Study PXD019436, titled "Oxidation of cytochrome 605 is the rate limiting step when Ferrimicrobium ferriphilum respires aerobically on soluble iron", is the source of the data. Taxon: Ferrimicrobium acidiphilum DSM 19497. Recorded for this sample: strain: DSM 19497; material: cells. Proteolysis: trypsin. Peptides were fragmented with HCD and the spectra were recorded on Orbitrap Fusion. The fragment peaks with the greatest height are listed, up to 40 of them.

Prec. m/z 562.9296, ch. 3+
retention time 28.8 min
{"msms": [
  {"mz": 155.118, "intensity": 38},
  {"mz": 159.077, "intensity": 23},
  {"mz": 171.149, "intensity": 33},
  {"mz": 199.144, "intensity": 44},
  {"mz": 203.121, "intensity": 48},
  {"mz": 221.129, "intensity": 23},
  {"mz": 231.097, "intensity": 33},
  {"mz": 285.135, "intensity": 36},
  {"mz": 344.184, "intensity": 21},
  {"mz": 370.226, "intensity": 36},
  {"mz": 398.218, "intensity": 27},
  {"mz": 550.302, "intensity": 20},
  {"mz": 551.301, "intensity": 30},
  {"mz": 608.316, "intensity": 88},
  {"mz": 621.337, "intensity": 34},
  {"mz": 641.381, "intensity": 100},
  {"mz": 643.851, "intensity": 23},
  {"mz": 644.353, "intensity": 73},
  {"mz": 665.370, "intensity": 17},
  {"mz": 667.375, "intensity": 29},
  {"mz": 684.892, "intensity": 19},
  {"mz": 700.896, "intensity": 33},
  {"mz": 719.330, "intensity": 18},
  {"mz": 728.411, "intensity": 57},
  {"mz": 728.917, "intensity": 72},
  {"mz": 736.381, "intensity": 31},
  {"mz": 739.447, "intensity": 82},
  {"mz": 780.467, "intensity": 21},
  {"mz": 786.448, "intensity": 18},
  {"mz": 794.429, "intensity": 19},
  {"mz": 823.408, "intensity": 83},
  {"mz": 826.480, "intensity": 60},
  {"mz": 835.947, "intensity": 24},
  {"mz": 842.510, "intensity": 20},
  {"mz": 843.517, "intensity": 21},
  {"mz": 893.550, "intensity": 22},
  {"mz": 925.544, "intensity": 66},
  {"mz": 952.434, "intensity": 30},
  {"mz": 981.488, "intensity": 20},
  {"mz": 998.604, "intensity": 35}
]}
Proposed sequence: SATDALM[Oxidation]SASQGFTQR (0.90)
Mods: oxidation on M7
Chemical formula: C68H111N21O27S
Monoisotopic mass: 1685.7679 Da
Share of listed intensity explained: 18%
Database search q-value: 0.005
Observed mass: 1685.767 Da
Residues whose order the peaks leave open: S1-A2, T3-M7, S8-A9, F13-R16
Ion assignments: b2 (159.077); y4 (551.301); y5 (608.316); y6 (736.381); y7 (823.408); y9 (981.488)